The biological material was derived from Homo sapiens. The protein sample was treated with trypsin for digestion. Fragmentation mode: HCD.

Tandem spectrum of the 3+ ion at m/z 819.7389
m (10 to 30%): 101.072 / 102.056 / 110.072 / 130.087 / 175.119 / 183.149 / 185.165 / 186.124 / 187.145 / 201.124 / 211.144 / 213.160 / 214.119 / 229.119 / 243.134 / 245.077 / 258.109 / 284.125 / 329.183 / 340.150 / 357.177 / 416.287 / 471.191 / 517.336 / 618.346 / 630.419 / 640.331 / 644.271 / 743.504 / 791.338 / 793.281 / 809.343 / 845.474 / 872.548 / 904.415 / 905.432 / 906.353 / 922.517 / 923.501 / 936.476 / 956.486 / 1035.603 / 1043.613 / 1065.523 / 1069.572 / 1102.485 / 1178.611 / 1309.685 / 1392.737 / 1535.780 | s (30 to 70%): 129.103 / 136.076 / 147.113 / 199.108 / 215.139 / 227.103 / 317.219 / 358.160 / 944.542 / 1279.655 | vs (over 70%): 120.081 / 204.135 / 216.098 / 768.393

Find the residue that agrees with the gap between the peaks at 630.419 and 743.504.
Gap: 113.085 | Match: leucine or isoleucine (L/I) | Residue mass: 113.084

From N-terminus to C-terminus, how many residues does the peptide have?
The peptide is 22 residues long.

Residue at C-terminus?
K, that is, lysine.

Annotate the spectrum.
y1 +K = 147.113 | y2 +G = 204.135 | y3 +I = 317.219 | y4 +V = 416.287 | y5 +T = 517.336 | y6 +L = 630.419 | y7 +L = 743.504 | y8 +E = 872.548 | y9 +Y = 1035.603 | y12 +GGC(cam) = 1309.685 | y14 +PE = 1535.780 | y14++ = 768.393 | b2 +QE = 258.109 | b3 +V = 357.177 | b7 = 809.343 | y1-H2O = 129.103 | y1-NH3 = 130.087 | y2-H2O = 186.124 | y10-NH3 = 1178.611 | b3-NH3 = 340.150 | b4-NH3 = 471.191 | b6-H2O = 644.271 | b7-H2O = 791.338 | a1 = 101.072 | a3 = 329.183 | internal LP-CO = 183.149 | internal VI-CO = 185.165 | internal LT-CO = 187.145 | internal PE-CO = 199.108 | internal TV = 201.124 | internal LP = 211.144 | internal VI = 213.160 | internal LT = 215.139 | internal PE = 227.103 | internal EV = 229.119 | internal EL = 243.134 | internal PEG = 284.125 | E immonium = 102.056 | F immonium = 120.081 | Y immonium = 136.076

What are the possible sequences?
1. QEVMSSFLPEGGC(cam)YELLTVIGK: 0.99

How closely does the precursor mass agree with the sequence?
theoretical_mz=819.7395; error=-0.8 ppm.

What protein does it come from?
STE20-related kinase adapter protein alpha (STRADA, Q7RTN6), residues 56 to 77.

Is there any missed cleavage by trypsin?
Missed sites: 0.